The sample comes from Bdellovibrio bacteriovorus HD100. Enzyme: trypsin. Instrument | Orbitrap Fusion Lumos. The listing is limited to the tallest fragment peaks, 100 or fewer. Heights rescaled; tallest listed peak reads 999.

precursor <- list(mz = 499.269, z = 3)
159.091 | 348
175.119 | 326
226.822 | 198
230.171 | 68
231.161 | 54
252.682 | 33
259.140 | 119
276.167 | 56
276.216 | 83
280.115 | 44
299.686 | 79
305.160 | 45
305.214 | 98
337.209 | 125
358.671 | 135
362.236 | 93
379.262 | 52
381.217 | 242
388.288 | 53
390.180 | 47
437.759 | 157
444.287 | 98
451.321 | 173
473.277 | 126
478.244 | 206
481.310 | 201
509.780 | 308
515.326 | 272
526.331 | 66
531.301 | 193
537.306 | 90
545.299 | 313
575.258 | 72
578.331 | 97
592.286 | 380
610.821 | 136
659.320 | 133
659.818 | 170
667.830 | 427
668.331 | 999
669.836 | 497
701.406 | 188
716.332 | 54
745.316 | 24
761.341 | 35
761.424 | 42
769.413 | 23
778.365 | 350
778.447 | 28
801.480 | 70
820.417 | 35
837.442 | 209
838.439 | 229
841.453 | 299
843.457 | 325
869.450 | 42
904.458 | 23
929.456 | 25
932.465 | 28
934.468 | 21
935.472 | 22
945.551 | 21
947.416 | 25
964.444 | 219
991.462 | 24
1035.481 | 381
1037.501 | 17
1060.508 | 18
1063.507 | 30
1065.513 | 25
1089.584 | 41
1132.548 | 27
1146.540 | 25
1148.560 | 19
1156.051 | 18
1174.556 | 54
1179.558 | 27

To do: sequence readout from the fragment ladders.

A neutral mass of 1494.785 Da follows from the precursor at m/z 499.269 with charge 3+.

From the C-terminus, the y series, with water plus one proton (19.018) as its origin:
y1 175.119: +156.101 = R
y2 276.167: +101.048 = T
y4 478.244: +202.077 = a mass that would fit A + M, or C + V, or D + S, or T + T
y5 592.286: +114.042 = N
y6 778.365: +186.079 = W
y7 964.444: +186.079 = W
y8 1035.481: +71.037 = A
From the last y ion up to MH+: 460.31 = R with the terminal +304.21

So far the sequence reads (tmtpro)-RAWWN(202.077 Da)TR, with masses in place of the unread parts.

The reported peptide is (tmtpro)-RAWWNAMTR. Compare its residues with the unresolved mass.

202.077: AM, 202.078 by calculation
Calculated mass 1494.784 Da; observed 1494.785 Da.

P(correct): 99%
Fragment ions:
  159.091 Imm-W
  175.119 y1
  231.161 b1²⁺
  259.140 y2-NH3
  276.167 y2
  305.214 whole tag
  390.180 y3-NH3
  478.244 y4
  509.780 b5²⁺
  515.326 b2-NH3
  545.299 b6²⁺
  575.258 y5-NH3
  592.286 y5
  610.821 b7²⁺
  701.406 b3-NH3
  761.341 y6-NH3
  778.365 y6
  947.416 y7-NH3
  964.444 y7
  1035.481 y8
  1089.584 b6